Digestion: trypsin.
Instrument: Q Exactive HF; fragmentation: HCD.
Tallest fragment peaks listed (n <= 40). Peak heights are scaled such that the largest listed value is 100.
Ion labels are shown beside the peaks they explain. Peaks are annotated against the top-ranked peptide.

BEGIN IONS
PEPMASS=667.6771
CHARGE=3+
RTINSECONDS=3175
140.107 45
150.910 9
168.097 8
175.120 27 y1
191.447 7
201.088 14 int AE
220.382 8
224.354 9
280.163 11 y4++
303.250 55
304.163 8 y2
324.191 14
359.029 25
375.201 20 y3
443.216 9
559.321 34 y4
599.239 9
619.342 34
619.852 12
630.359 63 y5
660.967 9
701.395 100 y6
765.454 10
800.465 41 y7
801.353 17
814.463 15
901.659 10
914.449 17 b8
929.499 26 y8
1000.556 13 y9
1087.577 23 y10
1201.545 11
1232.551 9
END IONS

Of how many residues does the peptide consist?
Residues: 18.

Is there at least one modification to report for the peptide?
Yes, modified as follows: propionylation on K15.

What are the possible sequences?
LAETQEEISAEVAAK[+56.0262]AER
How sure: 90%

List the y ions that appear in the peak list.
y1, y2, y3, y4, y5, y6, y7, y8, y9 and y10.

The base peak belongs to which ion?
m/z 701.395 is assigned as y6, that is, the last 6 residues (AAKAER), charge 1+.

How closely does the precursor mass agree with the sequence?
By calculation the m/z is 667.6760, which means an error of +1.6 ppm.

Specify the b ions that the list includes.
b8.